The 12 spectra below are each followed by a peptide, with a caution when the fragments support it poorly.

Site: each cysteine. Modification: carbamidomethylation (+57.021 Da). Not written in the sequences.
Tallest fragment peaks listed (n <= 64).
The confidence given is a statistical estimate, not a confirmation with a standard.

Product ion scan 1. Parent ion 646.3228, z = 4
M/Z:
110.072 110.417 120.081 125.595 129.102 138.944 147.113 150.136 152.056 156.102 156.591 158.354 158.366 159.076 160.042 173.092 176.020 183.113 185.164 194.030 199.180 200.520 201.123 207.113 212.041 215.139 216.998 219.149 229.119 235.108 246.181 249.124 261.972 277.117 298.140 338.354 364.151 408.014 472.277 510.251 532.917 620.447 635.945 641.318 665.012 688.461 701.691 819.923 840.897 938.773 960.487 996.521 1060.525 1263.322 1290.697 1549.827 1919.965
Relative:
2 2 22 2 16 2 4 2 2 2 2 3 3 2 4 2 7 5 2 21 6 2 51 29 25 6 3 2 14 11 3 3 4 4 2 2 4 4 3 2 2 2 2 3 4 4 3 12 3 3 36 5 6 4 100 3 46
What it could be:
  DISFEAPNAPHVFQKDWQPEVK - fairly high, 90%
Elemental formula: C119H172N30O35
Mass error: +0.8 ppm
Protein match: Protein-export protein SecB (secB, P0AG88)
Fragment annotation:
mz,ion
110.072,imm(H)
120.081,imm(F)
129.102,y1-H2O
147.113,y1
201.123,a2
229.119,b2
246.181,y2
298.140,b3-H2O
364.151,SFE internal
472.277,y4
960.487,y16²⁺
1060.525,y18²⁺
1919.965,y16

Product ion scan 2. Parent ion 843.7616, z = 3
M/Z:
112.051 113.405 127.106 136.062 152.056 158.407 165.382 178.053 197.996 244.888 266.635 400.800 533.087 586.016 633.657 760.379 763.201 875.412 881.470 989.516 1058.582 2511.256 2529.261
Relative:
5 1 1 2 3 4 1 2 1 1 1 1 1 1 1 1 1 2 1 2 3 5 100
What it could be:
  AYQNRPVKTPADEALDTELNQR - low, 60%
  another sequence or form - low, 40%
Fragment annotation:
mz,ion
875.412,y7
1058.582,b9
2529.261,precursor

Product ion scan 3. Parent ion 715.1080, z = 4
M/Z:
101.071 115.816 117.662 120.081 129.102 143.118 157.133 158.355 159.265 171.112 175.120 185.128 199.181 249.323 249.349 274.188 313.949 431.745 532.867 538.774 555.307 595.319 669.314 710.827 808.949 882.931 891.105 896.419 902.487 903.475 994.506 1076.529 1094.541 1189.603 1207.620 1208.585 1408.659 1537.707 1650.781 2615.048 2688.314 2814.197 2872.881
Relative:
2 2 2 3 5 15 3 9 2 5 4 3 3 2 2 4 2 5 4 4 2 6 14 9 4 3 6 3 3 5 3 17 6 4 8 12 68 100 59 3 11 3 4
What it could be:
  AVVELHTADGTLIEAEACDVGFREVR - fairly high, 90%
Elemental formula: C122H197N35O42S
Mass error: -1.6 ppm
Protein match: Beta-galactosidase (lacZ, Q8X685)
Fragment annotation:
mz,ion
120.081,imm(F)
143.118,a2
171.112,b2
175.120,y1
274.188,y2
431.745,y7²⁺
538.774,b11-H2O²⁺
595.319,b12-H2O²⁺
669.314,y11²⁺
1076.529,b21²⁺
1094.541,b11
1189.603,b12-H2O
1207.620,b12
1208.585,y10
1408.659,y12
1537.707,y13
1650.781,y14

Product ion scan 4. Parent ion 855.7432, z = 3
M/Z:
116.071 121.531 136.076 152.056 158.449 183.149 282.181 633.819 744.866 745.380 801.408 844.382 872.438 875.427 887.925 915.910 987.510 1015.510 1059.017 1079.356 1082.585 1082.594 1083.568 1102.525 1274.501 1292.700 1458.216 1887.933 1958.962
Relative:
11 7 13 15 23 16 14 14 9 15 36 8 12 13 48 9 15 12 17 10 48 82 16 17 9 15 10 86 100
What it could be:
  NGYNSAALNGDMNQALREQTLER - low, 60%
  another sequence or form - low, 40%
Fragment annotation:
mz,ion
136.076,imm(Y)
887.925,y15²⁺
1015.510,y18²⁺
1059.017,y19²⁺
1887.933,y16
1958.962,y17

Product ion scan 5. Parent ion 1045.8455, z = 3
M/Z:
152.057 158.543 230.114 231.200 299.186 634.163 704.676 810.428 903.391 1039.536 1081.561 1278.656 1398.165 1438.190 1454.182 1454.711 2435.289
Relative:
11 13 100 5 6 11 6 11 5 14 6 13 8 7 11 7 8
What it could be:
  GSEWENLSAPAKTEQTQPAAPAKPTSDIPN - low, 60%
  another sequence or form - low, 40%
Fragment annotation:
mz,ion
230.114,y2
903.391,b8
1039.536,y10
1081.561,y21²⁺
1278.656,y13

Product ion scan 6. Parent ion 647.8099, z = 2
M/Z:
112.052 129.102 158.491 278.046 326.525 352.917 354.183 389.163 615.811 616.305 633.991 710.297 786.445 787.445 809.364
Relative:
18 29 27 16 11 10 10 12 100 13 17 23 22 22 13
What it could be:
  KEEVVGAEMM[+15.9949]R - very low, 30%
  KEEVVGAEM[+15.9949]MR - very low, 30%
  another sequence or form - low, 40%
The site of the modification is ambiguous.
Fragment annotation for the first candidate:
mz,ion
615.811,precursor-CH4SO²⁺
710.297,y6
809.364,y7

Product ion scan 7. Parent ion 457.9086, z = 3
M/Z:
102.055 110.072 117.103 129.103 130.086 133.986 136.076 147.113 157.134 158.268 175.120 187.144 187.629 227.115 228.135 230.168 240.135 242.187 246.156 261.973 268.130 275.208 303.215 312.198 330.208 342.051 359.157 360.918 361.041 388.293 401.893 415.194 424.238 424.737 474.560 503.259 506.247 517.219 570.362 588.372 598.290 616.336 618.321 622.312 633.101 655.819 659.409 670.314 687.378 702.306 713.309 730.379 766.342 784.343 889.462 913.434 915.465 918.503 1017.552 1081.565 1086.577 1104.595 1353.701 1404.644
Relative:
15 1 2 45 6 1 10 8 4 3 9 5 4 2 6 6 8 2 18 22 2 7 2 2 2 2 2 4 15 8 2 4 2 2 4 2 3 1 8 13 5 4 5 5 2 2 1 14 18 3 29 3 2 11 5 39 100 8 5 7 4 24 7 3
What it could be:
  [+42.0106]-MTYM[+15.9949]KLTAAKR - very low, 25%
  [+42.0106]-M[+15.9949]TYMKLTAAKR - very low, 15%
  another sequence or form - low, 60%
The site of the modification is ambiguous.
Fragment annotation for the first candidate:
mz,ion
136.076,imm(Y)
175.120,y1
187.629,y3²⁺
303.215,y2
330.208,y6²⁺
659.409,y6
713.309,b5

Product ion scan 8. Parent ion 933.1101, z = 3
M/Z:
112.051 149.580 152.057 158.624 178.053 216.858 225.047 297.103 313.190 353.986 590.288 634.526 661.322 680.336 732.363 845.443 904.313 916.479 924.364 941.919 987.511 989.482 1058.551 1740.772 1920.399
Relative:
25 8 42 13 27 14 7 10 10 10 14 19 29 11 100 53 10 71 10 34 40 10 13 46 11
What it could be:
  LAQMQQLSHQDDDSAAAAALAAQTGER - fairly high, 90%
Elemental formula: C113H185N37O44S
Mass error: -0.4 ppm
Protein match: Protein translocase subunit SecA (secA, Q8X996)
Fragment annotation:
mz,ion
313.190,b3
590.288,y5
661.322,y6
732.363,y7
845.443,y8
916.479,y9
987.511,y10
1058.551,y11

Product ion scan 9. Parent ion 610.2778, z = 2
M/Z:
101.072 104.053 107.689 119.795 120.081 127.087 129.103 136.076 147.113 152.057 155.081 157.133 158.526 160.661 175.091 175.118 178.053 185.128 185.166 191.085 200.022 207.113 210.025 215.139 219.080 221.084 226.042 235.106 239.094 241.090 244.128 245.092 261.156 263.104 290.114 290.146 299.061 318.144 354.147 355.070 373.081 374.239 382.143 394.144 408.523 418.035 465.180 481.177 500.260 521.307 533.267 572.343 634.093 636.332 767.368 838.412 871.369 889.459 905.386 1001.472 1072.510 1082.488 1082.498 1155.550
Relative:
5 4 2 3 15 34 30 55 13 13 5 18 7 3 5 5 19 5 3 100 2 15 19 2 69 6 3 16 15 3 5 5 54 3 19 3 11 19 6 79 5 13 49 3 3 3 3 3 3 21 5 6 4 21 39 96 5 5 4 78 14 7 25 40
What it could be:
  M[+15.9949]AYAMDFINK - high, 99%
Elemental formula: C54H82N12O16S2
Mass error: -0.2 ppm
Protein match: ATP-dependent lipid A-core flippase (msbA, P60753)
Fragment annotation:
mz,ion
104.053,imm(M)
120.081,imm(F)
129.103,y1-H2O
136.076,imm(Y)
147.113,y1
155.081,b2-CH4SO
191.085,a2
207.113,AY-CO internal
219.080,b2
235.106,AY internal
244.128,y2-NH3
261.156,y2
263.104,DF internal
318.144,b3-CH4SO
354.147,a3
374.239,y3
382.143,b3
394.144,MDF internal
465.180,AMDF internal
481.177,YAMD internal
521.307,y4
636.332,y5
767.368,y6
838.412,y7
1001.472,y8
1072.510,y9

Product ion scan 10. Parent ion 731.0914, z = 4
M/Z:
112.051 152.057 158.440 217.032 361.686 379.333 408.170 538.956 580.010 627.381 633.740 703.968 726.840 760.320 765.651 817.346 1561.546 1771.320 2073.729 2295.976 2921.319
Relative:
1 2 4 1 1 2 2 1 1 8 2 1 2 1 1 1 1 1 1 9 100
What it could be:
  LRDNPECADQEHQAKSNDADPGLNVK - low, 60%
  another sequence or form - low, 40%
Fragment annotation:
mz,ion
627.381,y6
726.840,precursor-NH3⁴⁺
765.651,b20³⁺

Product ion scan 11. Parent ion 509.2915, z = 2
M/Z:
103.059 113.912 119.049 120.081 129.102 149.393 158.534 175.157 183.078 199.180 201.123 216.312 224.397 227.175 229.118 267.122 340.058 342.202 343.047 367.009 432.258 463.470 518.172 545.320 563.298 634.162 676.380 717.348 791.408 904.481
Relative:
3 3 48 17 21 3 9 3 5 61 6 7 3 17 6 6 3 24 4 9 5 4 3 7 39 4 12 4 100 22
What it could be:
  ILDIMGLSR - high, 99%
Elemental formula: C44H80N12O13S
Mass error: -0.4 ppm
Protein match: Phosphoenolpyruvate synthase regulatory protein (ppsR, P0A8A6)
Fragment annotation:
mz,ion
199.180,a2
201.123,LS internal
227.175,b2
229.118,LD internal
342.202,b3
432.258,y4
563.298,y5
676.380,y6
791.408,y7
904.481,y8

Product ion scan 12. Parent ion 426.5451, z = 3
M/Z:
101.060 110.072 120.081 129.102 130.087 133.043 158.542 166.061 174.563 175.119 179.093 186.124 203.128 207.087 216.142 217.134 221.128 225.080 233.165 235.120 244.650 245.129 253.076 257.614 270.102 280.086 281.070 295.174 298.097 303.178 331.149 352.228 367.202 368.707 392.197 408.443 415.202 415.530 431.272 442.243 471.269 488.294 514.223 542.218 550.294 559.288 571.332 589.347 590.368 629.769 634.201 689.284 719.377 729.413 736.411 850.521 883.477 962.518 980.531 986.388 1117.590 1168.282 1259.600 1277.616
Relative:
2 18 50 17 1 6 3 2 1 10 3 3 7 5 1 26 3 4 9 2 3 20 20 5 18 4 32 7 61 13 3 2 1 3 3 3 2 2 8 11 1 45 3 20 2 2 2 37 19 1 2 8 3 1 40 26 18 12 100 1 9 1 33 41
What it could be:
  CHPFFTGKQR - high, 99%
Elemental formula: C57H84N18O14S
Mass error: -0.0 ppm
Protein match: Large ribosomal subunit protein bL31 (rpmE, P0A7N0)
Fragment annotation:
mz,ion
110.072,imm(H)
120.081,imm(F)
133.043,a1
175.119,y1
186.124,GK internal
216.142,y3²⁺
217.134,PF-CO internal
235.120,HP internal
244.650,y4²⁺
245.129,PF internal
270.102,a2
280.086,b2-H2O
295.174,y5²⁺
298.097,b2
303.178,y2
368.707,y6²⁺
392.197,PFF internal
431.272,y3
442.243,y7²⁺
471.269,y4-NH3
488.294,y4
514.223,a4
542.218,b4
550.294,y9-H2O²⁺
571.332,y5-H2O
589.347,y5
689.284,b5
719.377,y6-NH3
736.411,y6
883.477,y7
962.518,y8-H2O
980.531,y8
1117.590,y9
1277.616,precursor

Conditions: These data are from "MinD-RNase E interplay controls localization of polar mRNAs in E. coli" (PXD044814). The sample was taken from Escherichia coli. The digesting enzyme was trypsin. Instrument = Q Exactive Plus. Multiply charged fragments may be listed at their singly charged m/z, since the data were charge-deconvoluted.